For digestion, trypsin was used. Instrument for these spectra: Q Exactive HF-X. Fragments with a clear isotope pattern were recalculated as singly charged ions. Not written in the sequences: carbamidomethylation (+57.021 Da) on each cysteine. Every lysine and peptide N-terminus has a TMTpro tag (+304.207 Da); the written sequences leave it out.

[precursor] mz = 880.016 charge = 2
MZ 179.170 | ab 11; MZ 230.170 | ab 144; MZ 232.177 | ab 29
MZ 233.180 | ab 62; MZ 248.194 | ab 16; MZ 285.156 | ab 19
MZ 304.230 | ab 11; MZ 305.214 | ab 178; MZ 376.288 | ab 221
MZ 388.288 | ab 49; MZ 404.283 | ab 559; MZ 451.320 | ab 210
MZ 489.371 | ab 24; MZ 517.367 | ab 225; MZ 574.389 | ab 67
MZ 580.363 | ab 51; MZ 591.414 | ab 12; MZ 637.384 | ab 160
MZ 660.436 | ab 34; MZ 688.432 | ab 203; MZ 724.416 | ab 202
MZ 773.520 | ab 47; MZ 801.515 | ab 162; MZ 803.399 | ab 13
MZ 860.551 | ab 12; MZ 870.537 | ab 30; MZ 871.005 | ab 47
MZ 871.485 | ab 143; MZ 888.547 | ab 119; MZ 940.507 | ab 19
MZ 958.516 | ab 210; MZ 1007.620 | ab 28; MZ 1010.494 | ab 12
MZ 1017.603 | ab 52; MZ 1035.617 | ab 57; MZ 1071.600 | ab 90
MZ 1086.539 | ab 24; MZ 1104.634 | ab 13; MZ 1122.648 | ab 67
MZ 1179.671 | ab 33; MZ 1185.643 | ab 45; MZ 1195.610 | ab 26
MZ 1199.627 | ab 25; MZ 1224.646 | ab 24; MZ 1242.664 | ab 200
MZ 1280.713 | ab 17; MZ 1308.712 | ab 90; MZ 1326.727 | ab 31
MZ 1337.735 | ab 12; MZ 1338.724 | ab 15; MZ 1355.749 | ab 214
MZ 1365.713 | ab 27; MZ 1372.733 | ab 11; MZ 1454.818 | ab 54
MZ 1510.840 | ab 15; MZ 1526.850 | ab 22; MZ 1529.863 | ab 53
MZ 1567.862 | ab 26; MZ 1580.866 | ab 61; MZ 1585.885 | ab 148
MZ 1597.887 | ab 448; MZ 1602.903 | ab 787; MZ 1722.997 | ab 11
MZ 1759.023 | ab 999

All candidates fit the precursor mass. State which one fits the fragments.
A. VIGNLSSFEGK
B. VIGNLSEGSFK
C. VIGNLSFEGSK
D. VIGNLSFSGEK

Best fit: D
The b and y ion matches total 16 for A, 15 for B, 16 for C and 20 for D.

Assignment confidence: 0.99
Peaks accounted for: IGN internal (285.16); intact tag (305.21); a1 (376.29); b1 (404.28); y1 (451.32); a2 (489.37); b2 (517.37); b3 (574.39); y2 (580.36); y3 (637.38); a4 (660.44); b4 (688.43); y4 (724.42); a5 (773.52); b5 (801.52); a6 (860.55); b6-18 (870.54); p-18^2 (871.01); y5 (871.49); b6 (888.55); y6-18 (940.51); y6 (958.52); a7 (1007.62); b7-18 (1017.60); b7 (1035.62); y7 (1071.60); b8-18 (1104.63); b8 (1122.65); b9 (1179.67); y8 (1185.64); y9-18 (1224.65); y9 (1242.66); a10 (1280.71); b10 (1308.71); y10-18 (1337.74); y10-17 (1338.72); y10 (1355.75); p (1759.02)